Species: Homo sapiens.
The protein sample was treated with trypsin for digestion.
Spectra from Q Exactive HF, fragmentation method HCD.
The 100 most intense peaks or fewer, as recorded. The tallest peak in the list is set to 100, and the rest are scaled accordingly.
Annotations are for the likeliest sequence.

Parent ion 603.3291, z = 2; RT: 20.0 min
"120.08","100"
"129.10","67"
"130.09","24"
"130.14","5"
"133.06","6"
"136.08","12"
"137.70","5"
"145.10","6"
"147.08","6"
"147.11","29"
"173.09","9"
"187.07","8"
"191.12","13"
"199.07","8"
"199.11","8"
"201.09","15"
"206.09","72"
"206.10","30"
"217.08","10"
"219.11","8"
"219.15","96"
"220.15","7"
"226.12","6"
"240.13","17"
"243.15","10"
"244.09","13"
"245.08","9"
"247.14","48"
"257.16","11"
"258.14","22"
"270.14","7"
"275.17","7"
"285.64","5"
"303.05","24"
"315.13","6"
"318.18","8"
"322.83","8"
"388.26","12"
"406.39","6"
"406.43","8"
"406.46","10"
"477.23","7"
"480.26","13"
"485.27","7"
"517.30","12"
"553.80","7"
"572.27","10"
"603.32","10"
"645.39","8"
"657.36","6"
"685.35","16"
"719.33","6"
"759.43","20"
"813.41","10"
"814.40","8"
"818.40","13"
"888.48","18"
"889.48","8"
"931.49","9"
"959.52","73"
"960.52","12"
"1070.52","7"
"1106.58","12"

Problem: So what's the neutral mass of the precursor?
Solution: The value is 1204.644 Da, the product of (m/z − 1.00728) and 2.

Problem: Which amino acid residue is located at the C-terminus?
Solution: K, lysine.

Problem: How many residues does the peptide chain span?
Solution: Number of residues: 10.

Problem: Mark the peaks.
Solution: imm. F 120.08, y1-H2O+ 129.10, y1-NH3+ 130.09, y1+ 147.11, AE-CO internal 173.09, FA-CO internal 191.12, AE internal 201.09, FA internal 219.11, a2+ 219.15, a2+ iso1 220.15, NK internal 243.15, EN internal 244.09, b2+ 247.14, y2-H2O+ 257.16, y2-NH3+ 258.14, y2+ 275.17, AEN internal 315.13, b3+ 318.18, y3+ 388.26, y8++ 480.26, NKEI internal 485.27, y4+ 517.30, y9++ 553.80, y5+ 645.39, y6+ 759.43, b7+ 818.40, y7+ 888.48, y7+ iso1 889.48, b8+ 931.49, y8+ 959.52, y8+ iso1 960.52, y9+ 1106.58

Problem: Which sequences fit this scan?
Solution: VFAENKEIQK, 99%

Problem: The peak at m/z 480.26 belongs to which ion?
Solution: m/z: 480.26 | Ion: y8++ | Description: the last 8 residues (AENKEIQK), charge 2+

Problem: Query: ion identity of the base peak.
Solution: That's imm. F at m/z 120.08, in other words the immonium ion of phenylalanine.

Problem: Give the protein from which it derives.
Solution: Anterior gradient protein 2 homolog (AGR2, O95994), residues 90 to 99.

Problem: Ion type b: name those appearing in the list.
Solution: b2, b3, b7 and b8.